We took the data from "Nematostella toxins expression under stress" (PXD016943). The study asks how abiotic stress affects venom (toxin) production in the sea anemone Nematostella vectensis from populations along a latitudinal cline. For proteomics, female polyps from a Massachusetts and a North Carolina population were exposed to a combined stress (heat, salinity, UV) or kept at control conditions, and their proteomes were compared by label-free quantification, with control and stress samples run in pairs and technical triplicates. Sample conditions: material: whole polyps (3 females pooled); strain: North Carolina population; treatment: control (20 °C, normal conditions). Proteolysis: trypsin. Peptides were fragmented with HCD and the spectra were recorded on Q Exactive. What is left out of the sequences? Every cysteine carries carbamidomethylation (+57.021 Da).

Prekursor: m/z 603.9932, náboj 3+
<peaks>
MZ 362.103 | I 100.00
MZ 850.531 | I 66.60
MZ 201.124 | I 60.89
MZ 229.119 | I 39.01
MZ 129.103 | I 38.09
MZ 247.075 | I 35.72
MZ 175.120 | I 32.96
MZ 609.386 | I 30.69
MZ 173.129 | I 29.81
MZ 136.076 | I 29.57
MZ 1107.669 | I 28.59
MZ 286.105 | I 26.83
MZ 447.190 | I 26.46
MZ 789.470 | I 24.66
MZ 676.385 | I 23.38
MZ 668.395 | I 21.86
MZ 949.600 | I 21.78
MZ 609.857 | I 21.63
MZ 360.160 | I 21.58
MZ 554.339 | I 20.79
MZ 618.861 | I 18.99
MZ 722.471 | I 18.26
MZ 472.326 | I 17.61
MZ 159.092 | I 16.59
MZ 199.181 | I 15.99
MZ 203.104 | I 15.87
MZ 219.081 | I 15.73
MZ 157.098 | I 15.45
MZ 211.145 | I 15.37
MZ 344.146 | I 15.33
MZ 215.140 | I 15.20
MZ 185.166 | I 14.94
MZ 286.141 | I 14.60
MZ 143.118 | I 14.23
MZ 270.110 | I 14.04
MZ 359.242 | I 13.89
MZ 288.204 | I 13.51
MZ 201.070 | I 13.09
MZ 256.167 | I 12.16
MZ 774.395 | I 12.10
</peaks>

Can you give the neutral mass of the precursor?
Taking the proton mass 1.00728 off the m/z and then multiplying by 3 gives 1808.958 Da.

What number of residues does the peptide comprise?
Peptide length = 17 residues.

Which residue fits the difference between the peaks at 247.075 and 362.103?
gap=115.028; residue=aspartate (D); residue mass=115.027

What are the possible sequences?
MDDIVEGTVGALHILAR
Posterior probability: 0.99
Next best: none

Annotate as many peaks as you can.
{"129.103": "internal VG-CO", "157.098": "internal VG", "173.129": "internal TV-CO", "175.120": "y1", "201.124": "internal TV", "219.081": "a2", "229.119": "internal DI", "247.075": "b2", "286.141": "internal VEG", "344.146": "internal DDI", "359.242": "y3", "362.103": "b3", "472.326": "y4", "554.339": "y11++", "609.386": "y5", "609.857": "y12-H2O++", "618.861": "y12++", "668.395": "y13++", "722.471": "y6", "850.531": "y8", "949.600": "y9", "1107.669": "y11"}

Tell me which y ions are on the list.
y1, y3, y4, y5, y6, y8, y9, y11, y12 and y13.